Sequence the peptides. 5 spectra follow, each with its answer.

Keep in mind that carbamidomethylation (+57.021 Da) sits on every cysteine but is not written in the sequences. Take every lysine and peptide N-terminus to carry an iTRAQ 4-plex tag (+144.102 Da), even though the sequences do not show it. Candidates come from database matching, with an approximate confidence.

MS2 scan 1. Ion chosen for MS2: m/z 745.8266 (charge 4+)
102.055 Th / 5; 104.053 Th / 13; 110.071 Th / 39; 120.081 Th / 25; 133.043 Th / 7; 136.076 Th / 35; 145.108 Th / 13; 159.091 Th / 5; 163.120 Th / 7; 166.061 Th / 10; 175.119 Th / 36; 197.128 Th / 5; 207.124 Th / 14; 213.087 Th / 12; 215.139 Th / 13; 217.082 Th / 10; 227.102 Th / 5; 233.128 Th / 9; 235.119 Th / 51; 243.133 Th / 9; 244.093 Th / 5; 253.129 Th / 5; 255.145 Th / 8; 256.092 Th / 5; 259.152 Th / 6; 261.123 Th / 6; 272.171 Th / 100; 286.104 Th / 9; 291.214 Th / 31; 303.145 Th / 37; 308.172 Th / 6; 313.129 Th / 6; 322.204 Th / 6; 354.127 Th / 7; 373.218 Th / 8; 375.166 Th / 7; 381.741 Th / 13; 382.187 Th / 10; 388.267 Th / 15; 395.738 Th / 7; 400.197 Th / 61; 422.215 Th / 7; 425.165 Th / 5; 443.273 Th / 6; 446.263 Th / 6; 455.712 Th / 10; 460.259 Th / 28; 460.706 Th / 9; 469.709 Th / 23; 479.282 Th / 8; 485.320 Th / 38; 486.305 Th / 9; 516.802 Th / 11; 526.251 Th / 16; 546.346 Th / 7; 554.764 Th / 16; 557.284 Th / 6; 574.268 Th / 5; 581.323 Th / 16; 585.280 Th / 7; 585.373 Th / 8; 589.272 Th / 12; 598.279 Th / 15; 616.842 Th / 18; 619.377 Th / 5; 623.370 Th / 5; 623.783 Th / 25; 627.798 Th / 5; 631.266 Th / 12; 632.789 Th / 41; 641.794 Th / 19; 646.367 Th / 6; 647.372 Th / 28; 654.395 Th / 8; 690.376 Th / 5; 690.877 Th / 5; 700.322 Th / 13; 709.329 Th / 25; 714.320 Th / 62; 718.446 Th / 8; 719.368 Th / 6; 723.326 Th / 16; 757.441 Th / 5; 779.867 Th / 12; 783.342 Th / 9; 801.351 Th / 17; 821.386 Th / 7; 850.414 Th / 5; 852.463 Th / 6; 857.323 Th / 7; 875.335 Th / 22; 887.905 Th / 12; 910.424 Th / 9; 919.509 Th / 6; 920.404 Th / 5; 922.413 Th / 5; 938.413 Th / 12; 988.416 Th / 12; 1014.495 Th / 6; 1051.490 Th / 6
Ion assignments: 303.145: y2 | 400.197: y3 | 631.266: y5 | 875.335: y7 | 988.416: y8 | 259.152: b1 | 422.215: b2 | 585.280: b3 | 714.320: b4 | 801.351: b5 | 938.413: b6 | 469.709: b6(2+) | 1051.490: b7 | 526.251: b7(2+) | 554.764: b8(2+) | 598.279: b9(2+) | 641.794: b10(2+) | 723.326: b11(2+) | 779.867: b12(2+) | 887.905: b14(2+) | 382.187: y3-18 | 857.323: y7-18 | 783.342: b5-18 | 920.404: b6-18 | 460.706: b6-18(2+) | 589.272: b9-18(2+) | 632.789: b10-18(2+) | 821.386: b13-18(2+) | 922.413: b15-18(2+) | 557.284: a3 | 197.128: internal-IT-18 | 207.124: internal-PH-28 | 215.139: internal-IT | 217.082: internal-ES | 235.119: internal-PH | 243.133: internal-LE | 308.172: internal-HLG | 102.055: E immonium | 104.053: M immonium | 110.071: H immonium | 120.081: F immonium | 133.043: C(cam) immonium | 136.076: Y immonium | 145.108: tag ion
Rank 1: NYYESHLGSSYITDSMLEDCAPHF [99%]

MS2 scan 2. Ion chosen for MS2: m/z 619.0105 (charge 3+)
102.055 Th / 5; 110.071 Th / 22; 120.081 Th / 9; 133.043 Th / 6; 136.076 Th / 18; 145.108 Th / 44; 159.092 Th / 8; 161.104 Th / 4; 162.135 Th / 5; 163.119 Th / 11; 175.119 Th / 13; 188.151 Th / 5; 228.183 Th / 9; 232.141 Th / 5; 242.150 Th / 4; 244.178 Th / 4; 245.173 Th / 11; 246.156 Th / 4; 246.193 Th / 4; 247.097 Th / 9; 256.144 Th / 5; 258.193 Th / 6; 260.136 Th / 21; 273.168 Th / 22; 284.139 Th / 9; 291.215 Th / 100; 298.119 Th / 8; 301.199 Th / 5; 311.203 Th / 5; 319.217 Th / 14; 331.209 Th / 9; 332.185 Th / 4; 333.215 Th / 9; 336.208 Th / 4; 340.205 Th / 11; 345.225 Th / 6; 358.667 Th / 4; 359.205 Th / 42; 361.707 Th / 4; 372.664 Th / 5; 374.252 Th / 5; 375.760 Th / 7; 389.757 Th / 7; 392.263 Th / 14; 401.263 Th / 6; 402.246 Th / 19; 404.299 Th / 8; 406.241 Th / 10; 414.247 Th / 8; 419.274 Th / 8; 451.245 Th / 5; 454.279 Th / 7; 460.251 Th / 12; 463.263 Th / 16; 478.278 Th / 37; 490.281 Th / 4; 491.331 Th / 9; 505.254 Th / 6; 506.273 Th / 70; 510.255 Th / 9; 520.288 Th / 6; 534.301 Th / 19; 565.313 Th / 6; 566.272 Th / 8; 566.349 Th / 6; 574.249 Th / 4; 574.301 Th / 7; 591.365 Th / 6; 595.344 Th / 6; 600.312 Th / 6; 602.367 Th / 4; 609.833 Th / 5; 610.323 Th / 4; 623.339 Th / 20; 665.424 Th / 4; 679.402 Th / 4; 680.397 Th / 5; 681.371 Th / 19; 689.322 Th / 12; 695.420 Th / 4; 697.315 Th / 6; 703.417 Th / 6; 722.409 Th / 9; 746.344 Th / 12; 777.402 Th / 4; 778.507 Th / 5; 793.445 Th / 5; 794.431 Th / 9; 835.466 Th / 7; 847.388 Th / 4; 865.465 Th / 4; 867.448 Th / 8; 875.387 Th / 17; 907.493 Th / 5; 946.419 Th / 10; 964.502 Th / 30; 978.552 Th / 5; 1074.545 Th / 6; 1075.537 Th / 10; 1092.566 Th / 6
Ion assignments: 291.215: y1 | 404.299: y2 | 491.331: y3 | 835.466: y6 | 510.255: b5 | 623.339: b6 | 722.409: b7 | 361.707: b7(2+) | 793.445: b8 | 907.493: b9 | 602.367: y4-17 | 595.344: a6 | 102.055: E immonium | 110.071: H immonium | 145.108: tag ion
Rank 1: HGGGGIVANLSEQSLK [99%]

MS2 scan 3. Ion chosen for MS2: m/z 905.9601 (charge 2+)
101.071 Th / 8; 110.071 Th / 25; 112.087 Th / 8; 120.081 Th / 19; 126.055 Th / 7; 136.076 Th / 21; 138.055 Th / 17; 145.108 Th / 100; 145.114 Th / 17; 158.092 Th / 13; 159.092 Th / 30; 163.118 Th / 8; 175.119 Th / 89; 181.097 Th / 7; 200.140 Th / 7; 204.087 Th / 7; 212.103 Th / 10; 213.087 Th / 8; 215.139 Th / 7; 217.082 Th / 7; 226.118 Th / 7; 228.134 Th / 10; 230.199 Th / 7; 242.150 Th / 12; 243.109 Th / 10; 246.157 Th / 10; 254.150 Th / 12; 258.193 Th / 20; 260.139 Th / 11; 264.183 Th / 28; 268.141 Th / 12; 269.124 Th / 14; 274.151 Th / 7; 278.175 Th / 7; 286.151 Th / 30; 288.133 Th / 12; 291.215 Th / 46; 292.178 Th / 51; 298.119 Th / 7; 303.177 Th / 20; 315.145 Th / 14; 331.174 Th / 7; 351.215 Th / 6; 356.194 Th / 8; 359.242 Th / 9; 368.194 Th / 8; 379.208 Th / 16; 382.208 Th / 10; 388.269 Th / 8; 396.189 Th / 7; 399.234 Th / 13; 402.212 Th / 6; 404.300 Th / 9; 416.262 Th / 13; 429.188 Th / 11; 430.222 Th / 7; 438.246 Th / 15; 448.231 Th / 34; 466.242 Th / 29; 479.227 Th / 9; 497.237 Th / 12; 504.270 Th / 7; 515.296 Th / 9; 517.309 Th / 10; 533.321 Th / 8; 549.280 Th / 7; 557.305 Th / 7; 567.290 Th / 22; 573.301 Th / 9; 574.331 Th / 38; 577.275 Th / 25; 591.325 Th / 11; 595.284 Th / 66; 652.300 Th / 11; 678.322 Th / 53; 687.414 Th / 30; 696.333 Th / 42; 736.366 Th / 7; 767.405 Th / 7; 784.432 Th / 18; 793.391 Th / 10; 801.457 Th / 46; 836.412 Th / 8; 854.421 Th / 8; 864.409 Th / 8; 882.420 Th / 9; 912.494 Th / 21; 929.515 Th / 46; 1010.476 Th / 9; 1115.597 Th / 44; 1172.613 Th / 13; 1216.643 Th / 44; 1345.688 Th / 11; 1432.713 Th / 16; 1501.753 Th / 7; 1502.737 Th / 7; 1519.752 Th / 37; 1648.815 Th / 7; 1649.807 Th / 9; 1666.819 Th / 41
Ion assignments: 175.119: y1 | 303.177: y2 | 416.262: y3 | 517.309: y4 | 574.331: y5 | 687.414: y6 | 801.457: y7 | 929.515: y8 | 1115.597: y9 | 1216.643: y10 | 1345.688: y11 | 1432.713: y12 | 1519.752: y13 | 292.178: b1 | 379.208: b2 | 466.242: b3 | 595.284: b4 | 696.333: b5 | 882.420: b6 | 1010.476: b7 | 158.092: y1-17 | 286.151: y2-17 | 399.234: y3-17 | 557.305: y5-17 | 784.432: y7-17 | 912.494: y8-17 | 1501.753: y13-18 | 1502.737: y13-17 | 448.231: b3-18 | 577.275: b4-18 | 678.322: b5-18 | 864.409: b6-18 | 264.183: a1 | 351.215: a2 | 438.246: a3 | 567.290: a4 | 854.421: a6 | 200.140: internal-NL-28 | 215.139: internal-TL | 217.082: internal-SE | 228.134: internal-NL | 242.150: internal-LQ | 243.109: internal-QN | 260.139: internal-TW-28 | 288.133: internal-TW | 315.145: internal-WQ | 356.194: internal-QNL | 429.188: internal-WQN | 101.071: Q immonium | 112.087: R-17 immonium | 120.081: F immonium | 159.092: W immonium | 145.108: tag ion
Rank 1: FSSETWQNLGTLQR [99%]

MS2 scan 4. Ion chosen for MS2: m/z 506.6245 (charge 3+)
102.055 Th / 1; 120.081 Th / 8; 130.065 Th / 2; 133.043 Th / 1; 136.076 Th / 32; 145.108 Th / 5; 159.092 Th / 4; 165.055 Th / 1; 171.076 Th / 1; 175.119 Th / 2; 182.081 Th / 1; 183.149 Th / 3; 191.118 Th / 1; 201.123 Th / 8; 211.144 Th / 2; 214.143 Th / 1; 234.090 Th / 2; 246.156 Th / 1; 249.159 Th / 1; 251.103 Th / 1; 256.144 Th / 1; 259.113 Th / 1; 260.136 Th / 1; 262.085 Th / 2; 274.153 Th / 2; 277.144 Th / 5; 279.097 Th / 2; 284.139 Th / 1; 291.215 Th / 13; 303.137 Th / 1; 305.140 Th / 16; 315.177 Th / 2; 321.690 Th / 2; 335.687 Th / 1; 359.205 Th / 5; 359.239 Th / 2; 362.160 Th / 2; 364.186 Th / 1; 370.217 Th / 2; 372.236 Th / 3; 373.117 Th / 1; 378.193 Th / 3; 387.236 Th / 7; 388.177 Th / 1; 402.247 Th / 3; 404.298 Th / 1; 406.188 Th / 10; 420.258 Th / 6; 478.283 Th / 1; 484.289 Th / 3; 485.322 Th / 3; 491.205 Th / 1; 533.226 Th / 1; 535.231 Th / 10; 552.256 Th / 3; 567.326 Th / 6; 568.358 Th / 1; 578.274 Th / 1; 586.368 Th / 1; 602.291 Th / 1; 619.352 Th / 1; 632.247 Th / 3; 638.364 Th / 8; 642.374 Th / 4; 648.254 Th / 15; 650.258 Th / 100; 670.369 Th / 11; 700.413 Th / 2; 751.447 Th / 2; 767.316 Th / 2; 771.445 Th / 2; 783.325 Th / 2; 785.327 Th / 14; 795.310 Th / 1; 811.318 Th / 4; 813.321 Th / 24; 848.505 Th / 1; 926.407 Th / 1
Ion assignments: 291.215: y1 | 420.258: y2 | 567.326: y3 | 638.364: y4 | 751.447: y5 | 848.505: y6 | 274.153: b1 | 387.236: b2 | 484.289: b3 | 670.369: b4 | 402.247: y2-18 | 246.156: a1 | 359.239: a2 | 642.374: a4 | 102.055: E immonium | 120.081: F immonium | 159.092: W immonium | 145.108: tag ion
Rank 1: ELPWPLAFEK [99%]

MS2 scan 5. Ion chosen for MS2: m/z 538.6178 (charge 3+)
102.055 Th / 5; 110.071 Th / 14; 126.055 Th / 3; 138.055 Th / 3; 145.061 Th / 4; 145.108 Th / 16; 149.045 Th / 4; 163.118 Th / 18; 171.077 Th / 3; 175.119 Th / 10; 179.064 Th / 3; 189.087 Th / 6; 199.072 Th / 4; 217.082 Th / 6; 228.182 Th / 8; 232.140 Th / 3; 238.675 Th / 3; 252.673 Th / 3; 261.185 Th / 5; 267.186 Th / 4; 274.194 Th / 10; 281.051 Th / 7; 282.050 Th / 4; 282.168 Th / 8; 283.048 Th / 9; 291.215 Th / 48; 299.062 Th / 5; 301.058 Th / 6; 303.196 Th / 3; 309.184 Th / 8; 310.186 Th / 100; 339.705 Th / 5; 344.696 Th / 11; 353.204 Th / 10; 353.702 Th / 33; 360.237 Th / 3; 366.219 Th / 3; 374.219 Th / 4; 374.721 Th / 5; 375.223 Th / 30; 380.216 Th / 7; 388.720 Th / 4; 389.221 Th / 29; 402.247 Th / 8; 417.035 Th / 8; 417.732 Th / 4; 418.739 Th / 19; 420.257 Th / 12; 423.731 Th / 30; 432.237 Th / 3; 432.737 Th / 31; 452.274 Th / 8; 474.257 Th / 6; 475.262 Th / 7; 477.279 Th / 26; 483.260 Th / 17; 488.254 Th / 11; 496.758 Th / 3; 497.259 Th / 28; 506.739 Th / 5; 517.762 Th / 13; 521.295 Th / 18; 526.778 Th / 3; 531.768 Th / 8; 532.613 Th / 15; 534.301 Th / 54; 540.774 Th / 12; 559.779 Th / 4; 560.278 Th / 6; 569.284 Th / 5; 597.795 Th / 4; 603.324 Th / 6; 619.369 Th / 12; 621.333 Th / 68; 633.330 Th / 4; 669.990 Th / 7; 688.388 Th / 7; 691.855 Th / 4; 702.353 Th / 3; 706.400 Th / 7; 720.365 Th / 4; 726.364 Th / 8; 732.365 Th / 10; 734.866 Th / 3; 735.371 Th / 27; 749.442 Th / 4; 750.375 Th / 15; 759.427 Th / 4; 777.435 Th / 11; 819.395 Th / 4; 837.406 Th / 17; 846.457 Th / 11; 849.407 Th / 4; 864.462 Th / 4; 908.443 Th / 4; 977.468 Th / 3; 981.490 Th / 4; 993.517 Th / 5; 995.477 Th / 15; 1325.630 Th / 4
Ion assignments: 291.215: y1 | 420.257: y2 | 477.279: y3 | 534.301: y4 | 621.333: y5 | 750.375: y6 | 837.406: y7 | 908.443: y8 | 995.477: y9 | 691.855: y11(2+) | 232.140: b1 | 252.673: b2(2+) | 619.369: b3 | 310.186: b3(2+) | 706.400: b4 | 353.702: b4(2+) | 777.435: b5 | 389.221: b5(2+) | 864.462: b6 | 432.737: b6(2+) | 993.517: b7 | 497.259: b7(2+) | 540.774: b8(2+) | 569.284: b9(2+) | 597.795: b10(2+) | 402.247: y2-18 | 603.324: y5-18 | 732.365: y6-18 | 819.395: y7-18 | 977.468: y9-18 | 688.388: b4-18 | 344.696: b4-18(2+) | 759.427: b5-18 | 380.216: b5-18(2+) | 846.457: b6-18 | 423.731: b6-18(2+) | 488.254: b7-18(2+) | 531.768: b8-18(2+) | 560.278: b9-18(2+) | 749.442: a5 | 532.613: prec-18(3+) | 145.061: internal-SG | 189.087: internal-SE-28 | 199.072: internal-SE-18 | 217.082: internal-SE | 475.262: internal-KDS | 102.055: E immonium | 145.108: tag ion
Rank 1: SKDSASESGGEK [99%]

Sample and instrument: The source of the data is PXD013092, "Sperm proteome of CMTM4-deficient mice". Sample source (organism): Mus musculus. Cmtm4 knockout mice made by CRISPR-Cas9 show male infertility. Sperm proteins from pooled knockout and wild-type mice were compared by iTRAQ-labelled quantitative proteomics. Conditions of this sample: material: sperm; itraq mix: Cmtm4 knockout and wild type. The proteins were cleaved with trypsin. Recorded on Q Exactive.